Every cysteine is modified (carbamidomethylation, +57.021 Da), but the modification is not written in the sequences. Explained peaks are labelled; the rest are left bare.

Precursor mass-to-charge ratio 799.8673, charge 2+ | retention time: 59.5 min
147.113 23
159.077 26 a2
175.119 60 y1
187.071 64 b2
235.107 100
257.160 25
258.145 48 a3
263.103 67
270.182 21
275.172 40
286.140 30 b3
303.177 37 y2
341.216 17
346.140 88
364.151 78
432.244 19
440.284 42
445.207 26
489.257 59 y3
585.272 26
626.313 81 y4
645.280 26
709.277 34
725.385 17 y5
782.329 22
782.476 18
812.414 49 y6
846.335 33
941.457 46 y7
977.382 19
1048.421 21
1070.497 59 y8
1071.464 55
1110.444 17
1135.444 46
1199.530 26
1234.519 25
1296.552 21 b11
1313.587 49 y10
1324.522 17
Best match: DAVNEEESVHWQR (firm)
PTMs: none | Elemental formula: C67H99N21O25 | Mass error: +5.0 ppm | Observed mass: 1597.720 Da | Residues whose order the peaks leave open: D1-A2, N4-E5

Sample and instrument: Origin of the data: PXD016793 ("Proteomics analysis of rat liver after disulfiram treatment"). Taxon: Rattus norvegicus. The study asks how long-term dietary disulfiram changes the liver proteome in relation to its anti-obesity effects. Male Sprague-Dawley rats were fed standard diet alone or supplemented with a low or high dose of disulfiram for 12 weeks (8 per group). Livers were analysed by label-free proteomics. The sample: strain: Sprague-Dawley; material: liver; treatment: disulfiram; dose: 100 mg/kg body weight; medium: standard diet; time: 12 weeks. Peptides were produced with trypsin as the protease. Measured on Q Exactive (HCD).